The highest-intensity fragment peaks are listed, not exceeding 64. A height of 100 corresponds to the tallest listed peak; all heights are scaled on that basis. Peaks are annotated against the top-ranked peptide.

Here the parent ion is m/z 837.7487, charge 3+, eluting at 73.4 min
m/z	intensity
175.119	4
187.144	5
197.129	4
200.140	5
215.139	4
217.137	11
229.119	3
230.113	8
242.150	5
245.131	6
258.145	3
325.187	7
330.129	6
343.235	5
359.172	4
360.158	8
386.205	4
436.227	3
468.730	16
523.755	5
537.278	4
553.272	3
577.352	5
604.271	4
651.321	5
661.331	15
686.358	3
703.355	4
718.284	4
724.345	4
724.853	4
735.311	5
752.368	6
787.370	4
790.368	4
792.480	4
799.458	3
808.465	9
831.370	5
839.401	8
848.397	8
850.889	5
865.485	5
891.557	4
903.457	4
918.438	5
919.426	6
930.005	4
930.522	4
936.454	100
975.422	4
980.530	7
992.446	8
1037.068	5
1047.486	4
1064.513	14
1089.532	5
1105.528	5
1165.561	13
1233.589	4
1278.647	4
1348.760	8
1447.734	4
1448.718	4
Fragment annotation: y1 +R at 175.119 | y3 +FN at 436.227 | y4 +T at 537.278 | y5 +N at 651.321 | y6 +T at 752.368 | y7 +S at 839.401 | y8 +P at 936.454 | y8²⁺ at 468.730 | y9 +Q at 1064.513 | y10 +T at 1165.561 | y11 +L at 1278.647 | b2 +ML at 245.131 | b3 +D at 360.158 | b6 +FNN at 735.311 | b7 +I at 848.397 | b9 +SG at 992.446 | b10 +L at 1105.528 | b11 +Q at 1233.589 | b13 +LT at 1447.734 | y8-H2O at 918.438 | y8-NH3 at 919.426 | y9-NH3 at 1047.486 | y9-H2O²⁺ at 523.755 | b6-NH3 at 718.284 | b7-NH3 at 831.370 | b9-NH3 at 975.422 | a2 at 217.137 | internal LT-CO at 187.144 | internal LT-H2O at 197.129 | internal LT at 215.139 | internal LD at 229.119 | internal TQ at 230.113 | internal LQ at 242.150 | internal ISG at 258.145 | internal SGLQ at 386.205
Putative peptide: MLDFNNISGLQLTQPSTNTFNR (prob. 0.99)
Modifications: none
Elemental formula: C108H171N31O36S
Theoretical neutral mass: 2510.2224 Da
Error: +0.8 ppm
Intensity explained: 67%
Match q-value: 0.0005
Taxon: Psylliodes chrysocephalus
Observed mass: 2510.224 Da
Residues the ladder does not order: M1-L2, F4-N6, S8-G9, F20-N21
Looks chimeric with: NLPFNWLEPPEYR (2+, m/z 837.92): b3 at 325.187 | y5 at 661.331 | y6 at 790.368 | y7 at 903.457 | y8 at 1089.532

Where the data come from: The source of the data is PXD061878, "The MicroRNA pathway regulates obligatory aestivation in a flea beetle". Taxon: Psylliodes chrysocephalus. Recorded for this sample: material: whole body, adult females (pool of 4). The proteins had been digested by trypsin. The instrument in this experiment was Q Exactive; ions were fragmented by HCD.